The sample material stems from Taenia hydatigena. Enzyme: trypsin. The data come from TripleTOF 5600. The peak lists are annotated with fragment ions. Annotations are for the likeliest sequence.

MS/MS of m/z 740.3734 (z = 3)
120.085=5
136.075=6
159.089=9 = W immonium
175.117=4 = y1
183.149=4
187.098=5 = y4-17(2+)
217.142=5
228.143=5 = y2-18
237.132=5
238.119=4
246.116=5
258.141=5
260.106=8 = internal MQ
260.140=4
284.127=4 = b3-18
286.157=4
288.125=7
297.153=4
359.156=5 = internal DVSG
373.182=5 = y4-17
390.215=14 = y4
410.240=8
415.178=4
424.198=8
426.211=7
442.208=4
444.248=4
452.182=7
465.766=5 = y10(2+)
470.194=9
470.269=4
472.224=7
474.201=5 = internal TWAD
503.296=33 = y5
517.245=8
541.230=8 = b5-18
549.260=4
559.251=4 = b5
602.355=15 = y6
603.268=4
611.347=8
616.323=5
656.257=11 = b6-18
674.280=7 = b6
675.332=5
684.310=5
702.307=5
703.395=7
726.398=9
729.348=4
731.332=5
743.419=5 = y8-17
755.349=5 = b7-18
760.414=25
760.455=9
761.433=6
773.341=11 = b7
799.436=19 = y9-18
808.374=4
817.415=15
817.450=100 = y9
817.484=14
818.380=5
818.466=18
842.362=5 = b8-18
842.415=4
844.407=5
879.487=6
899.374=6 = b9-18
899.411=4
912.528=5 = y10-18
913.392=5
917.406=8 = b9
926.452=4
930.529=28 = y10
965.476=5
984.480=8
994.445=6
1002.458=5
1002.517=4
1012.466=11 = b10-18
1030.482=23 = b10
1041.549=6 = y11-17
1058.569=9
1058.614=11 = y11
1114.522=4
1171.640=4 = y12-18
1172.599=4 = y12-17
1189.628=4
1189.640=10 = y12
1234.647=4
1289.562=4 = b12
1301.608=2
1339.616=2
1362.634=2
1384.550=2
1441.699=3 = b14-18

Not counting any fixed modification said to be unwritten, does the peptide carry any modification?
No modification to report.

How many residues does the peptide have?
It has 22 residues.

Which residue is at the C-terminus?
Arginine (R)

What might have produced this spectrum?
* EATWADVSGIMQLGGTVIGSAR | firm

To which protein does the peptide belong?
ATP-dependent 6-phosphofructokinase (TcWFU_007642, A0ABR4Q0I3, Taenia crassiceps), residues 105 to 126.

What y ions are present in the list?
y1, y4, y5, y6, y9, y10, y11 and y12.